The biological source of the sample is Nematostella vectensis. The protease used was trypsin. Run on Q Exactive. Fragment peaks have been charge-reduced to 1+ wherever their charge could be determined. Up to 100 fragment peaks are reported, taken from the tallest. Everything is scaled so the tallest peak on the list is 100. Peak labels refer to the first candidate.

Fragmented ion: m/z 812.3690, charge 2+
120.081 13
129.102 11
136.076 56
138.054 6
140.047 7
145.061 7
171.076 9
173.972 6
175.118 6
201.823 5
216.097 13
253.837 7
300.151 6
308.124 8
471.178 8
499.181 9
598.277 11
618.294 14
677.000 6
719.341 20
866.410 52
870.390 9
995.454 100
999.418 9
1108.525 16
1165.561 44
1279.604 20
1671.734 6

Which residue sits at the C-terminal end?
R (arginine).

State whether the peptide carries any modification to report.
The answer is no.

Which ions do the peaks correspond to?
mz,ion
175.118,y1 +R
618.294,y5
719.341,y6 +T
866.410,y7 +F
995.454,y8 +E
1108.525,y9 +L
1165.561,y10 +G
1279.604,y11 +N
145.061,b2 +SG
216.097,b3 +A
499.181,b6-NH3
120.081,Imm-F

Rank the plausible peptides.
#1 SGAENGLEFTSQNNR (99%)

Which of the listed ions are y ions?
y1, y5, y6, y7, y8, y9, y10 and y11.